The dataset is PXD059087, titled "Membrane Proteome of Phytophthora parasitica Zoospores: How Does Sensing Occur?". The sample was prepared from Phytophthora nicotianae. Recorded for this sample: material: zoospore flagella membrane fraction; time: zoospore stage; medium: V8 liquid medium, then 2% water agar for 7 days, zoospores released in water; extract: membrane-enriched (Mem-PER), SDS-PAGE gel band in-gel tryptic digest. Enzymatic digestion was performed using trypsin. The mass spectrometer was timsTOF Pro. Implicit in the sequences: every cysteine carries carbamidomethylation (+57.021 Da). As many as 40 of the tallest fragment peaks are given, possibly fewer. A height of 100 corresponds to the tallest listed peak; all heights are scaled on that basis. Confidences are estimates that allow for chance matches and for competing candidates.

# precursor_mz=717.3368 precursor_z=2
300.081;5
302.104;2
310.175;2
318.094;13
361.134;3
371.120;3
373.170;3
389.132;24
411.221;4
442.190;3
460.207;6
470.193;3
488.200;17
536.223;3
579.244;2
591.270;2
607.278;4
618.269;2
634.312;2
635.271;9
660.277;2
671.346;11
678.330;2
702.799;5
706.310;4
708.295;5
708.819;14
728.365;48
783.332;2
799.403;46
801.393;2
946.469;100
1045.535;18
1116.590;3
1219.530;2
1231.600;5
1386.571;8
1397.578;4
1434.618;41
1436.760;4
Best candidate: DSDAVFAGPYTYK
Est. probability: 0.99
Modifications: none
Calculated mass: 1432.6511 Da
Mass error: +5.6 ppm
Explained intensity: 79%
Cleavages seen: 9 of 12
Precursor neutral mass: 1432.659 Da
Peaks accounted for:
300.081;5 <b3-H2O>
302.104;2 <?>
310.175;2 <y2>
318.094;13 <b3>
361.134;3 <a4>
371.120;3 <b4-H2O>
373.170;3 <SDAV internal>
389.132;24 <b4>
411.221;4 <y3>
442.190;3 <?>
460.207;6 <a5>
470.193;3 <b5-H2O>
488.200;17 <b5>
536.223;3 <?>
579.244;2 <?>
591.270;2 <?>
607.278;4 <a6>
618.269;2 <?>
634.312;2 <?>
635.271;9 <b6>
660.277;2 <?>
671.346;11 <y5>
678.330;2 <?>
702.799;5 <?>
706.310;4 <b7>
708.295;5 <?>
708.819;14 <precursor-NH3^2>
728.365;48 <y6>
783.332;2 <?>
799.403;46 <y7>
801.393;2 <?>
946.469;100 <y8>
1045.535;18 <y9>
1116.590;3 <y10>
1219.530;2 <?>
1231.600;5 <y11>
1386.571;8 <?>
1397.578;4 <?>
1434.618;41 <?>
1436.760;4 <?>